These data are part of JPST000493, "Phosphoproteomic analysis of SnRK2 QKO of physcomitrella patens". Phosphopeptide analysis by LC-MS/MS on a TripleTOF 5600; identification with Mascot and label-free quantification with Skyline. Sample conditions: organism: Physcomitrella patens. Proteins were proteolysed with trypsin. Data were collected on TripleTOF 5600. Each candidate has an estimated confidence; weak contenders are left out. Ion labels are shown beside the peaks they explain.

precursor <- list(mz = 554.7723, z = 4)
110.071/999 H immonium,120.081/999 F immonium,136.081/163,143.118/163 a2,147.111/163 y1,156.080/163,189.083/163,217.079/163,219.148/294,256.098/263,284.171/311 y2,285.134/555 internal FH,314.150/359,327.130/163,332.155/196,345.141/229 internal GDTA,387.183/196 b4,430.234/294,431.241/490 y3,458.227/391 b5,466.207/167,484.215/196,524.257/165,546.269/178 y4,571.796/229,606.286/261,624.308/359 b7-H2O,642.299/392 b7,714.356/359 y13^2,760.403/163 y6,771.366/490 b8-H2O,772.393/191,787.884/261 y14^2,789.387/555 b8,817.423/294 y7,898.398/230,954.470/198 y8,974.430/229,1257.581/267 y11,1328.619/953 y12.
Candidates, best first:
1) LGDTAPSFVADSTHGTIDFHK (99%)
Precursor mass error: +2.5 ppm
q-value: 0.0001
Measured neutral mass: 2215.060 Da
Order not shown by the fragments: L1-T4, P6-S7, D11-T13, T16-I17